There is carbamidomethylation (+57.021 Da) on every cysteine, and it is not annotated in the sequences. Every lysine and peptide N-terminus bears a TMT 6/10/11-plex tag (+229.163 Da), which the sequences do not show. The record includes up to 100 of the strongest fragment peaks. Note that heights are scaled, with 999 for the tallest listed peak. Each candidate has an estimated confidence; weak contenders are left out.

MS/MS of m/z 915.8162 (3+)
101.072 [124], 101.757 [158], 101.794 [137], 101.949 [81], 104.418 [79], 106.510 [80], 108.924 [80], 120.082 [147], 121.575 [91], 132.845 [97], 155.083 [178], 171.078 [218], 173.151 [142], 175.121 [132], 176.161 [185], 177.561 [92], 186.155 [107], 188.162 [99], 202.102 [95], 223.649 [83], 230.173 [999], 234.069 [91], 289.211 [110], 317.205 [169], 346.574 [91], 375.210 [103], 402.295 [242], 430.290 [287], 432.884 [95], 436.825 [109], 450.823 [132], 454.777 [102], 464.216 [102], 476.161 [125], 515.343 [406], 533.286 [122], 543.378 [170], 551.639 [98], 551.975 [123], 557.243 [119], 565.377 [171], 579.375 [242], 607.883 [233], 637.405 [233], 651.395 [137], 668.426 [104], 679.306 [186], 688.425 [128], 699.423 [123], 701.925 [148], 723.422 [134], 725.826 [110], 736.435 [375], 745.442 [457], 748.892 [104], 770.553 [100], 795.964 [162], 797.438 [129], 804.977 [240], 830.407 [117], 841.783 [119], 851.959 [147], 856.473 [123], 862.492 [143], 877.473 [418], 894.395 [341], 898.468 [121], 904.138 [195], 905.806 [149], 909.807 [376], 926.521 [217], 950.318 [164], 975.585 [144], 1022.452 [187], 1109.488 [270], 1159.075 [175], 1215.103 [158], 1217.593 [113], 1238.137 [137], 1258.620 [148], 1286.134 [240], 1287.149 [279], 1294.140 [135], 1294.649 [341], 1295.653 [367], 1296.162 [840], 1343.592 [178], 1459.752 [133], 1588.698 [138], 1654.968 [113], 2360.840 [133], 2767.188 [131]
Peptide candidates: {"SILKEQGSTSFSQSQSQSSRD": "99%"}
Mods: only the fixed ones
Error: +10.4 ppm
Bonds covered: 15 of 20
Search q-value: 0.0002
Precursor neutral mass: 2744.427 Da
Order taken from the database: S14-Q15, S16-Q17, S18-D21
Matched peaks: immonium Q at 101.072, immonium F at 120.082, intact tag at 230.173, a1 at 289.211, b1 at 317.205, a2 at 402.295, b2 at 430.290, b4^2 at 450.823, y4 at 464.216, b5^2 at 515.343, b3 at 543.378, b6^2 at 579.375, b7^2 at 607.883, b8^2 at 651.395, y6 at 679.306, b9^2 at 701.925, b10-18^2 at 736.435, b10^2 at 745.442, b12^2 at 862.492, y8 at 894.395, p-18^3 at 909.807, b13^2 at 926.521, y9 at 1022.452, y10 at 1109.488, y20^2 at 1215.103, y12 at 1343.592, y15 at 1588.698

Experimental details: Conditions of this sample: organism: Mus musculus; material: skin; treatment: vehicle (propylene glycol, ethanol, water); time: 1 week; fraction: 4. enzyme=trypsin. Instrument: Q Exactive, HCD.